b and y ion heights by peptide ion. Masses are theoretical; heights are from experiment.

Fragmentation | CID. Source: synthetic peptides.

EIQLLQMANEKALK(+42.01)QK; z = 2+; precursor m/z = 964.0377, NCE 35
275.171[3][y2] 371.193[27][b3] 445.277[40][y3] 484.277[33][b4]
500.793[1][y8++] 536.311[2][y9++] 558.361[32][y4] 597.361[31][b5]
601.832[3][y10++] 629.398[45][y5] 649.842[2][b11++] 665.861[5][y11++]
685.361[7][b12++] 722.403[21][y12++] 725.419[13][b6] 757.493[46][y6]
778.945[41][y13++] 826.956[7][b14++] 842.974[46][y14++] 856.460[28][b7]
886.536[29][y7] 890.985[7][b15++] 899.516[25][y15++] 927.497[25][b8]
1000.579[64][y8] 1041.540[6][b9] 1071.616[91][y9] 1170.582[29][b10]
1202.656[100][y10] 1298.677[9][b11] 1330.715[85][y11] 1369.714[23][b12]
1443.799[37][y12] 1482.798[33][b13] 1556.883[15][y13] 1652.904[18][b14]
1780.963[3][b15]

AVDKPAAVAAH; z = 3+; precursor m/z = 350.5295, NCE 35
171.113[9][b2] 199.113[3][y4++] 298.151[7][y3] 327.184[3][b7++]
376.719[2][b8++] 382.724[2][y8++] 397.219[3][y4] 440.238[100][y9++]
468.257[1][y5] 489.772[6][y10++] 582.325[1][b6] 636.346[4][y7]
653.362[4][b7]

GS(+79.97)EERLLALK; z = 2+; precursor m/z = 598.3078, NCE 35
225.027[1][b2] 260.197[12][y2] 331.234[21][y3] 354.070[2][b3]
357.255[6][y6++] 421.777[94][y7++] 433.194[2][b7++] 444.318[14][y4]
483.112[7][b4] 486.298[100][y8++] 525.255[1][b9++] 557.402[18][y5]
639.213[8][b5] 713.503[12][y6] 752.297[9][b6] 842.546[6][y7]
865.382[12][b7] 936.419[10][b8] 1049.503[19][b9]

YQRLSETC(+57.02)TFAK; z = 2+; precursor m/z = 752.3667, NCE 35
218.150[9][y2] 292.129[5][b2] 365.218[21][y3] 389.198[4][b6++]
439.722[7][b7++] 448.230[27][b3] 466.266[20][y4] 472.213[5][y8++]
519.737[7][b8++] 528.755[4][y9++] 561.314[23][b4] 570.261[12][b9++]
606.806[25][y10++] 626.297[20][y5] 643.795[5][b10++] 648.346[12][b5]
670.835[34][y11++] 679.314[55][b11++] 727.344[54][y6] 777.389[57][b6]
856.387[9][y7] 878.437[27][b7] 943.419[21][y8] 1038.467[21][b8]
1056.503[32][y9] 1139.515[38][b9] 1212.604[7][y10] 1286.583[70][b10]
1340.663[4][y11] 1357.620[100][b11]

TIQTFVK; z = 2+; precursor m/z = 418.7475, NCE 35
147.113[2][y1] 215.139[28][b2] 311.682[1][y5++] 343.198[3][b3]
368.224[2][y6++] 494.297[9][y4] 622.356[100][y5] 690.382[3][b6]

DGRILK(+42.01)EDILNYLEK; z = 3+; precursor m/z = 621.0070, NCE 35
276.155[8][y2] 276.655[1][y4++] 329.157[1][b3] 363.219[12][b6++]
389.239[5][y3] 390.219[6][y6++] 427.740[11][b7++] 442.241[2][b4]
446.761[5][y7++] 485.254[38][b8++] 504.274[3][y8++] 541.796[100][b9++]
552.303[9][y4] 555.325[8][b5] 568.795[3][y9++] 598.338[56][b10++]
653.848[8][y10++] 655.359[6][b11++] 666.346[49][y5] 710.390[1][y11++]
725.430[7][b6] 736.891[19][b12++] 766.932[1][y12++] 779.430[73][y6]
793.433[28][b13++] 854.473[4][b7] 857.954[32][b14++] 892.514[10][y7]
969.500[15][b8] 1007.541[8][y8] 1082.584[6][b9] 1136.583[4][y9]

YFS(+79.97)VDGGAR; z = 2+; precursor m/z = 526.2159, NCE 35
175.119[4][y1] 238.117[2][y5++] 246.156[3][y2] 303.178[5][y3]
311.139[66][b2] 360.199[30][y4] 371.150[1][y7++] 444.684[13][y8++]
475.226[73][y5] 478.137[100][b3] 574.294[22][y6] 577.206[2][b4]
692.233[13][b5] 741.293[82][y7] 749.254[2][b6] 806.276[1][b7]
877.313[1][b8] 888.361[7][y8]

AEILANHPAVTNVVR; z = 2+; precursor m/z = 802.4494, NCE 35
314.171[3][b3] 427.255[2][b4] 428.256[1][y8++] 487.299[3][y4]
496.785[3][y9++] 498.292[3][b5] 553.807[4][y10++] 588.346[10][y5]
589.325[7][y11++] 612.335[3][b6] 645.867[13][y12++] 687.415[6][y6]
702.410[21][y13++] 749.394[34][b7] 758.452[5][y7] 766.931[2][y14++]
855.505[100][y8] 917.484[2][b9] 992.564[25][y9] 1016.552[7][b10]
1106.607[22][y10] 1177.644[13][y11] 1290.728[2][y12] 1330.711[1][b13]
1429.780[4][b14]